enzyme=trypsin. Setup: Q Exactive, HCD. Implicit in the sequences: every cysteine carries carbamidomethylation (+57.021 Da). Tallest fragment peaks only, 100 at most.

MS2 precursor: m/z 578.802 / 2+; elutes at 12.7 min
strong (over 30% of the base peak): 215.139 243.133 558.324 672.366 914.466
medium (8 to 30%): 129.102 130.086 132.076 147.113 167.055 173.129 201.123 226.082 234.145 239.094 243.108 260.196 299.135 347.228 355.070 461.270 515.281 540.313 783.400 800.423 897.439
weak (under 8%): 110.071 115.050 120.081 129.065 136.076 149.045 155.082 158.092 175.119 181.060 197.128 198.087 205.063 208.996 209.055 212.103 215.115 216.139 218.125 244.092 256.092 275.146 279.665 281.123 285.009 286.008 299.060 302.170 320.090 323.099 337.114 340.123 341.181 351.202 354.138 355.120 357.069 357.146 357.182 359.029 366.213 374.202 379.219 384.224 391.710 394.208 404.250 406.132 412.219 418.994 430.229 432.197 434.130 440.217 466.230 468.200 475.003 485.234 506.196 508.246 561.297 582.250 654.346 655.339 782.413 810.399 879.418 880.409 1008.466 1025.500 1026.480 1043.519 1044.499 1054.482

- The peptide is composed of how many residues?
  11 residues in total.

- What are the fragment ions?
  147.11 -> y1; 260.20 -> y2; 347.23 -> y3; 404.25 -> y4; 461.27 -> y5; 558.32 -> y6; 279.67 -> y6(2+); 672.37 -> y7; 800.42 -> y8; 914.47 -> y9; 243.13 -> b2; 485.23 -> b4; 129.10 -> y1-18; 130.09 -> y1-17; 540.31 -> y6-18; 655.34 -> y7-17; 782.41 -> y8-18; 783.40 -> y8-17; 391.71 -> y8-18(2+); 897.44 -> y9-17; 1025.50 -> y10-18; 1026.48 -> y10-17; 582.25 -> b5-17; 215.14 -> a2; 115.05 -> int. GG; 155.08 -> int. PG; 173.13 -> int. SI-28; 201.12 -> int. SI; 212.10 -> int. NP; 215.12 -> int. NQ-28; 226.08 -> int. EN-18; 243.11 -> int. NQ; 244.09 -> int. EN; 299.14 -> int. PGGS; 412.22 -> int. PGGSI

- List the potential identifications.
  LENQNPGGSIK (confident)

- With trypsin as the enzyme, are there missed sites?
  None.